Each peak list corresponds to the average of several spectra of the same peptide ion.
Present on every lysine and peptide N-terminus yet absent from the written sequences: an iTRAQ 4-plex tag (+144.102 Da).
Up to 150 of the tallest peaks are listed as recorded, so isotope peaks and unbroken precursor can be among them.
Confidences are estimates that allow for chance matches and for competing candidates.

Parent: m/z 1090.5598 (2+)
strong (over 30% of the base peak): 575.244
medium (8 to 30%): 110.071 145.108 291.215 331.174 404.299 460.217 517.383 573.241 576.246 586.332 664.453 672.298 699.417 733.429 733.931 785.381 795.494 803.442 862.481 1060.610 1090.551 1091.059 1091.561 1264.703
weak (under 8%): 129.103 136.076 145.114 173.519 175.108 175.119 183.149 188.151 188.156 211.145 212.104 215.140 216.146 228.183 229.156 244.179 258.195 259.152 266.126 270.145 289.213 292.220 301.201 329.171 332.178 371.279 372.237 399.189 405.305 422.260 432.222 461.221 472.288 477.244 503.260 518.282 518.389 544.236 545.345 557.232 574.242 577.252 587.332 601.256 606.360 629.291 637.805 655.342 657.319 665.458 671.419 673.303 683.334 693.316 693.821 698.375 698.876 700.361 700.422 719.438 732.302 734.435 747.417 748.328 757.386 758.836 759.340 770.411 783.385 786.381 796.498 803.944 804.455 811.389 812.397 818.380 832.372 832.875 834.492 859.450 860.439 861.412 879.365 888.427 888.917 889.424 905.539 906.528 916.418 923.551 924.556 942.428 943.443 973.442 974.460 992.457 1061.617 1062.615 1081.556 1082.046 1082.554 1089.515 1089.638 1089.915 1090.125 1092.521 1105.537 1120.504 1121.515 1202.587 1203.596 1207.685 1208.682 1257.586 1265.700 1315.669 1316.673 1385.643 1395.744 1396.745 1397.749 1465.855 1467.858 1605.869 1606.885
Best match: ADEDPIMGFHQMFLLK, high
Modifications: only the fixed ones; Explained intensity: 69%
Labelled peaks:
mz,ion
291.215,y_1
404.299,y_2
517.383,y_3
664.453,y_4
795.494,y_5
923.551,y_6
1060.610,y_7
1207.685,y_8
1264.703,y_9
1395.744,y_10
698.375,y_10++
1605.869,y_12
803.442,y_12++
216.146,b_1
331.174,b_2
460.217,b_3
575.244,b_4
672.298,b_5
785.381,b_6
916.418,b_7
973.442,b_8
1120.504,b_9
629.291,b_10++
1385.643,b_11
693.316,b_11++
758.836,b_12++
832.372,b_13++
888.917,b_14++
906.528,y_6-NH3
557.232,b_4-H2O
188.151,a_1
432.222,a_3
757.386,a_6
888.427,a_7
1092.521,a_9
1081.556,precursor-H2O++
1090.551,precursor++
183.149,internal PI-CO
211.145,internal PI
266.126,internal HQ
544.236,internal FHQM
683.334,internal PIMGFH
110.071,imm H
145.108,intact tag
292.220,y_1 13C
332.178,b_2 13C
405.305,y_2 13C
461.221,b_3 13C
518.389,y_3 13C
576.246,b_4 13C
577.252,b_4 13C2
665.458,y_4 13C
673.303,b_5 13C
693.821,b_11++ 13C
698.876,y_10++ 13C
759.340,b_12++ 13C
786.381,b_6 13C
796.498,y_5 13C
803.944,y_12++ 13C
804.455,y_12++ 13C2
832.875,b_13++ 13C
889.424,b_14++ 13C
924.556,y_6 13C
974.460,b_8 13C
1061.617,y_7 13C
1062.615,y_7 13C2
1082.046,precursor-H2O++ 13C
1082.554,precursor-H2O++ 13C2
1091.059,precursor++ 13C
1091.561,precursor++ 13C2
1121.515,b_9 13C
1208.682,y_8 13C
1265.700,y_9 13C
1396.745,y_10 13C
1397.749,y_10 13C2
1606.885,y_12 13C

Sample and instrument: Species: Plasmodium falciparum. Fragmented by HCD.